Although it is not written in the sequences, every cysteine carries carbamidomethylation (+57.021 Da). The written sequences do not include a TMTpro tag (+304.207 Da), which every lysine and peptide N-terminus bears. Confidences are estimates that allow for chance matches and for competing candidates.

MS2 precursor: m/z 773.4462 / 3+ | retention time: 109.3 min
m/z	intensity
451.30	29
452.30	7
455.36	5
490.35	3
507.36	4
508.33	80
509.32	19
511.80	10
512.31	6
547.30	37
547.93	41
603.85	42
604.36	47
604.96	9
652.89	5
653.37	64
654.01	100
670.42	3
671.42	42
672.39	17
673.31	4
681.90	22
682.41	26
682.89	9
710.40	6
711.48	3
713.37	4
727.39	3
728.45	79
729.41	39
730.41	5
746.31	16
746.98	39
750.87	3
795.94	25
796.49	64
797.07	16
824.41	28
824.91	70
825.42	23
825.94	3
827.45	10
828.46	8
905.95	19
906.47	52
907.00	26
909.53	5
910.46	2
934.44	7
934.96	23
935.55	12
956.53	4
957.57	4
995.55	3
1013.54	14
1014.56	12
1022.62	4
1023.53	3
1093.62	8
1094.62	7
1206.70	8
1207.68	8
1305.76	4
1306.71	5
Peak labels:
- y_1, 451.30
- y_2, 508.33
- y_3, 671.42
- y_4, 728.45
- y_5, 827.45
- y_6, 956.53
- y_7, 1013.54
- y_7^2, 507.36
- b_6, 909.53
- b_7, 1022.62
- b_7^2, 511.80
- b_8, 1093.62
- b_8^2, 547.30
- b_9, 1206.70
- b_9^2, 604.36
- b_10, 1305.76
- b_11^2, 681.90
- b_12^2, 746.31
- b_13^2, 795.94
- b_14^2, 824.91
- b_15^2, 906.47
- b_16^2, 934.96
- y_2-H2O, 490.35
- y_4-H2O, 710.40
- y_7-H2O, 995.55
- b_10^2 or y_3-H2O, 653.37
- y_1+i, 452.30
- y_2+i, 509.32
- y_3+i, 672.39
- y_4+i, 729.41
- b_6+i, 910.46
- y_7+i, 1014.56
- b_7+i, 1023.53
Putative IDs:
  AIYDAALALVGEVGYGK (0.99)
Precursor error: -0.5 ppm
Intensity explained: 59%
Bonds covered: 11 of 16
Protein match: Transcriptional regulator, TetR family (KY5_2280c, A0A291Q6X3)

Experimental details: Taxonomy: Streptomyces formicae. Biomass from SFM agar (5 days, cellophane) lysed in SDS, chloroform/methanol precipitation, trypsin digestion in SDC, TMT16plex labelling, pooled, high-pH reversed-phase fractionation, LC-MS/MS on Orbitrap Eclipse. Sample details: material: whole-cell biomass; medium: SFM agar; time: 5 days growth. Proteolysis: trypsin. The measurements used Orbitrap Eclipse as the mass spectrometer and CID for fragmentation. The fragment scans are low resolution (about ±0.5 m/z).